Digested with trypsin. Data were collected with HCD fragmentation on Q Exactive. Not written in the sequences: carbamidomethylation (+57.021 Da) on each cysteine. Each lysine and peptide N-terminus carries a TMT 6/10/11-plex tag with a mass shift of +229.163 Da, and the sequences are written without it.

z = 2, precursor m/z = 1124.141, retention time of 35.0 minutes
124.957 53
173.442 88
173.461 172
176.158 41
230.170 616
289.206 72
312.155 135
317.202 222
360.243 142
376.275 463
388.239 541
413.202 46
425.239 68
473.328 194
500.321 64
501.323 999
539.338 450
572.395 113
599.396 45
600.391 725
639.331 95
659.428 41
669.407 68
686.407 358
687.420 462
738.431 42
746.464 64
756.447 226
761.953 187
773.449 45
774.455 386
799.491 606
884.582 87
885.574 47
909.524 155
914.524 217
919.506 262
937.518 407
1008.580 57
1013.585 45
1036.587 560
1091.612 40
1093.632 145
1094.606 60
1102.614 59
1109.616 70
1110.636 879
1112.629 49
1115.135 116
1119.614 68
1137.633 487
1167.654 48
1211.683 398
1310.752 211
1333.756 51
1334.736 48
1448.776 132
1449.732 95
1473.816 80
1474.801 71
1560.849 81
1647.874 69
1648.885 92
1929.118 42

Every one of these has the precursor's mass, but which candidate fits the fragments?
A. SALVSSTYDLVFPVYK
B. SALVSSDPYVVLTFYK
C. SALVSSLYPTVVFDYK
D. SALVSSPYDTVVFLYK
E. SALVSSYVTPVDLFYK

E, peptide SALVSSYVTPVDLFYK.

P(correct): 99%
Annotation: 501.323 is b3, 1110.636 is y7, 600.391 is b4, 230.170 is intact tag, 799.491 is y4, 1036.587 is b8, 388.239 is b2, 1137.633 is b9, 376.275 is y1, 687.420 is b5, 539.338 is y2, 937.518 is b7, 1211.683 is y8, 774.455 is b6, 686.407 is y3, 919.506 is b7-H2O, 756.447 is b6-H2O, 317.202 is b1, 914.524 is y5, 1310.752 is y9, 473.328 is a3, 909.524 is a7, 360.243 is a2, 312.155 is internal PVD, 1448.776 is b12, 1115.135 is precursor-H2O++, 572.395 is a4, 1648.885 is y12 M+1, 1560.849 is y11, 1473.816 is y10, 289.206 is a1, 1647.874 is y12, 425.239 is internal PVDL, 669.407 is b5-H2O, 1119.614 is b9-H2O, 746.464 is a6, 1333.756 is b11, 413.202 is internal TPVD, 1013.585 is y6, 659.428 is a5